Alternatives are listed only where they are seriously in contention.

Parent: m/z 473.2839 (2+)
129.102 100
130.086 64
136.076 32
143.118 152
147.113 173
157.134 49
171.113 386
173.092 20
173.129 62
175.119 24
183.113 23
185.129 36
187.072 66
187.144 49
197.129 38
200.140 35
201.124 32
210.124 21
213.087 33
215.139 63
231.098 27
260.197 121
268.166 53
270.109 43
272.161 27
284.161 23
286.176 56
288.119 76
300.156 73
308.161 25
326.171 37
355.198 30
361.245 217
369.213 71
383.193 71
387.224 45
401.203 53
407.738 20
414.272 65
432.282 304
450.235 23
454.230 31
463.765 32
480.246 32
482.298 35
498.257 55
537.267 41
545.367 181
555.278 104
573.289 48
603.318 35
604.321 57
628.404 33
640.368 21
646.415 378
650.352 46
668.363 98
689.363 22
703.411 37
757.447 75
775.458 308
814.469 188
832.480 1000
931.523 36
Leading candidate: LGETIATIK
P(correct): 99%
Other candidates: n/a
Modified residues: none
Calculated monoisotopic mass: 944.5542 Da
Precursor mass error: -1.1 ppm
Intensity explained: 82%
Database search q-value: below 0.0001
Taxon: Sulfurospirillum multivorans
Fragment matches: {"147.113": "y1", "260.197": "y2", "361.245": "y3", "432.282": "y4", "545.367": "y5", "646.415": "y6", "775.458": "y7", "832.480": "y8", "171.113": "b2", "300.156": "b3", "401.203": "b4", "129.102": "y1-H2O", "130.086": "y1-NH3", "414.272": "y4-H2O", "628.404": "y6-H2O", "757.447": "y7-H2O", "814.469": "y8-H2O", "407.738": "y8-H2O++", "383.193": "b4-H2O", "668.363": "b7-H2O", "143.118": "a2", "272.161": "a3", "157.134": "int IA-CO", "173.092": "int AT", "185.129": "int IA", "187.072": "int GE", "187.144": "int TI-CO", "197.129": "int TI-H2O", "213.087": "int ET-H2O", "215.139": "int TI", "231.098": "int ET", "268.166": "int TIA-H2O", "270.109": "int GET-H2O", "286.176": "int TIA", "288.119": "int GET", "387.224": "int TIAT"}

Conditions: Species in the dataset: Sulfurospirillum multivorans and Sulfurospirillum cavolei NBRC 109482. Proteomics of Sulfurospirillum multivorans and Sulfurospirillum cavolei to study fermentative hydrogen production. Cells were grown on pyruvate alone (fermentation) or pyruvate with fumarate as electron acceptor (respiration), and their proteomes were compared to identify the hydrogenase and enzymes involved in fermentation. Recorded for this sample: material: cells; extract: crude extract, short SDS gel cleanup. For digestion, trypsin was used. Fragmentation: HCD; instrument: Orbitrap Fusion.